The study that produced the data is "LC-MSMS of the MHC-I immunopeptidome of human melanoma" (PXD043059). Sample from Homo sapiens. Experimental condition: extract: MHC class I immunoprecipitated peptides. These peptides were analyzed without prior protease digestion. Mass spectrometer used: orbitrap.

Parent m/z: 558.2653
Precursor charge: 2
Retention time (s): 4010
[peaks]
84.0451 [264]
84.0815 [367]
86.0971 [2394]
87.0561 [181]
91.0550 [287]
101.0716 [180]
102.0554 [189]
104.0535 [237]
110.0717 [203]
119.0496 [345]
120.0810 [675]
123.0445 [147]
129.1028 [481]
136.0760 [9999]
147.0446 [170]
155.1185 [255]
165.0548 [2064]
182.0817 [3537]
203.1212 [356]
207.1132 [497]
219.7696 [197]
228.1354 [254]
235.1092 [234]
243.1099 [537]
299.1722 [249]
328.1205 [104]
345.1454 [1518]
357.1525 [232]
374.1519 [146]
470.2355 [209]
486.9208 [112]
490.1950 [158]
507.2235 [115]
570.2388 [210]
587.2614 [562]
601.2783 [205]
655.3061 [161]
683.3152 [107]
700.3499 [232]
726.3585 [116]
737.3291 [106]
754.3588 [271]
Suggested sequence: VMNQNLAYY
Confidence in the match: 0.99
Molecular formula: C50H74N12O15S
Calculated mass: 1114.5117 Da
Bonds covered: 4 of 8
Precursor neutral mass: 1114.516 Da
Order not fixed by the main ion series: V1-N5
Annotation: 182.0817 -> y1, 345.1454 -> y2, 587.2614 -> b5, 700.3499 -> b6, 570.2388 -> b5-NH3, 683.3152 -> b6-NH3, 754.3588 -> b7-NH3, 203.1212 -> a2, 207.1132 -> internal AY-CO, 228.1354 -> internal NL, 235.1092 -> internal AY, 243.1099 -> internal NQ, 299.1722 -> internal NLA, 357.1525 -> internal NQN, 374.1519 -> internal MNQ, 470.2355 -> internal NQNL, 84.0451 -> Imm-Q-NH3, 86.0971 -> Imm-L/I, 87.0561 -> Imm-N, 101.0716 -> Imm-Q, 104.0535 -> Imm-M, 136.0760 -> Imm-Y